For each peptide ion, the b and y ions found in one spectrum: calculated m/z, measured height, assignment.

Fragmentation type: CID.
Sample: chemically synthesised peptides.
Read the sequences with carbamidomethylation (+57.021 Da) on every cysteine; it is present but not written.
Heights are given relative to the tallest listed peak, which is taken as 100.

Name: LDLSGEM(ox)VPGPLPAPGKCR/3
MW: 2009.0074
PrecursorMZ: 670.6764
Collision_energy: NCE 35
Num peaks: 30
229.118 5 b2
309.163 5 y5++
342.202 6 b3
344.682 1 y6++
393.208 13 y7++
429.234 8 b4
486.256 3 b5
498.276 3 y9++
520.266 3 y4
526.787 4 y10++
575.313 58 y11++
615.298 15 b6
617.319 9 y5
624.848 19 y12++
688.356 2 y6
698.365 35 y13++
762.334 4 b7
762.887 24 y14++
785.409 9 y7
791.397 85 y15++
834.913 100 y16++
861.402 18 b8
891.456 40 y17++
898.493 7 y8
918.455 2 b18++
948.969 15 y18++
1015.477 2 b10
1149.620 1 y11
1225.613 4 b12
1393.703 1 b14

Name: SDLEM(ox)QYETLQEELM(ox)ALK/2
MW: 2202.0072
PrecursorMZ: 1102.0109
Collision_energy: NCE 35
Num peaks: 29
331.234 5 y3
445.193 8 b4
478.269 12 y4
591.353 19 y5
592.228 15 b5
596.318 2 y10++
720.287 37 b6
849.439 56 y7
879.918 21 y14++
883.350 50 b7
944.439 12 y15++
977.497 100 y8
1000.981 12 y16++
1012.393 39 b8
1058.495 2 y17++
1090.581 33 y9
1113.440 8 b9
1191.629 87 y10
1226.525 40 b10
1320.672 94 y11
1354.583 14 b11
1483.626 78 b12
1611.793 24 y13
1612.668 22 b13
1725.752 18 b14
1758.829 13 y14
1872.788 7 b15
1887.871 2 y15
1943.825 7 b16

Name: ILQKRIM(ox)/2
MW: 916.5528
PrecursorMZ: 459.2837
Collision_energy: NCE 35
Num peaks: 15
166.053 8 y1
227.175 25 b2
242.168 4 b4++
279.137 8 y2
320.219 3 b5++
346.200 49 y5++
355.234 11 b3
376.761 8 b6++
402.742 100 y6++
435.238 25 y3
563.333 53 y4
639.430 9 b5
691.392 91 y5
752.514 13 b6
804.476 5 y6

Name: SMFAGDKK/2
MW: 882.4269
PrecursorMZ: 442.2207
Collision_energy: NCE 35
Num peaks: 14
147.113 9 y1
219.080 25 b2
275.208 51 y2
333.184 25 y6++
366.148 15 b3
369.168 4 b7++
390.235 3 y3
398.705 10 y7++
447.256 7 y4
494.207 1 b5
518.293 33 y5
609.234 39 b6
665.362 100 y6
737.329 16 b7

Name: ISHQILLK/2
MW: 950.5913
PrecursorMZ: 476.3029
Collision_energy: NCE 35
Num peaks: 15
147.113 2 y1
201.123 3 b2
260.197 3 y2
338.182 4 b3
373.281 4 y3
376.245 100 y6++
419.761 44 y7++
466.241 8 b4
486.365 4 y4
579.325 4 b5
614.424 14 y5
692.409 9 b6
751.482 11 y6
805.493 13 b7
838.515 5 y7

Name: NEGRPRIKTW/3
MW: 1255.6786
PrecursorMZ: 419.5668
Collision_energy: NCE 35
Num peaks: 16
205.097 9 y1
217.624 3 y3++
244.093 4 b2
277.638 3 b5++
306.145 7 y2
352.216 1 y5++
355.688 4 b6++
400.742 9 y6++
457.215 4 b4
476.278 100 b8++
478.793 3 y7++
507.304 68 y8++
526.802 11 b9++
547.324 3 y4
554.268 5 b5
571.825 19 y9++

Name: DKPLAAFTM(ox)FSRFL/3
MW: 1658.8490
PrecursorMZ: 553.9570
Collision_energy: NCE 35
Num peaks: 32
227.637 2 b4++
244.129 5 b2
263.155 1 b5++
279.170 13 y2
298.674 2 b6++
335.190 3 y5++
341.182 3 b3
372.208 3 b7++
408.707 12 y6++
422.732 17 b8++
435.271 9 y3
454.266 6 b4
459.231 26 y7++
496.250 30 b9++
522.303 27 y4
525.303 50 b5
532.765 77 y8++
568.284 4 y9++
569.784 7 b10++
596.340 12 b6
603.802 7 y10++
613.300 6 b11++
660.344 6 y11++
669.372 34 y5
691.350 88 b12++
708.871 27 y12++
743.409 11 b7
764.884 100 b13++
816.407 8 y6
844.456 5 b8
917.455 3 y7
991.492 2 b9

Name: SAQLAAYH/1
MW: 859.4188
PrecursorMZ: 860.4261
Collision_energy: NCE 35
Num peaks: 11
287.135 1 b3
319.140 17 y2
390.177 18 y3
400.219 3 b4
461.214 14 y4
471.256 11 b5
542.293 52 b6
574.298 20 y5
702.357 6 y6
705.357 100 b7
773.394 3 y7

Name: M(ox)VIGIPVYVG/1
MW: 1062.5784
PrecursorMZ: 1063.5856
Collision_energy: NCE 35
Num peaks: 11
338.171 2 y3
360.195 15 b3
417.217 7 b4
530.301 37 b5
534.292 100 y5
647.376 2 y6
704.398 7 y7
726.422 17 b7
817.482 9 y8
889.485 34 b8
988.554 73 b9